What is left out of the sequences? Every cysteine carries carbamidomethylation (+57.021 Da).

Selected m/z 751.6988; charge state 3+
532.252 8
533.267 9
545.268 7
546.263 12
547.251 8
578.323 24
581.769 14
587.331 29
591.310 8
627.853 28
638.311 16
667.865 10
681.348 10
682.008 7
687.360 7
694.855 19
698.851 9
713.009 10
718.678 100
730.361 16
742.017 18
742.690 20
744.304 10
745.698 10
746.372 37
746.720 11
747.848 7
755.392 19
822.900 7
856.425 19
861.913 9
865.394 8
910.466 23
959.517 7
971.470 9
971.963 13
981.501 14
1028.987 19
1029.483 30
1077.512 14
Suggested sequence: VPDTESDLPHALLGM(+15.99)QWAEK
Chance of being right: 99%
Other contenders: -
Matched intensity: 51% | Cleavages seen: 10 of 19 | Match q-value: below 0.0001 | Residues the ladder does not order: T4-E5, S6-D7, P9-A11, G14-Q16, W17-K20
Fragment assignments: y4 533.267, y7 865.394, y12^2+ 698.851, y13^2+ 755.392, y15^2+ 856.425, y17^2+ 971.470, y18^2+ 1028.987, y19^2+ 1077.512, y19^3+ 718.678, b7 744.304, b11^2+ 581.769, b12^2+ 638.311, b13^2+ 694.855, parent-CH4SO^3+ 730.361, parent-H2O^3+ 745.698, y17^2+ isotope 971.963, y18^2+ isotope 1029.483

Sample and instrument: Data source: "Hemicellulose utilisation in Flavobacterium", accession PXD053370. Sample origin: Flavobacterium sp. F52. The enzyme used for digestion was trypsin. The experiment used Orbitrap Fusion as its mass spectrometer.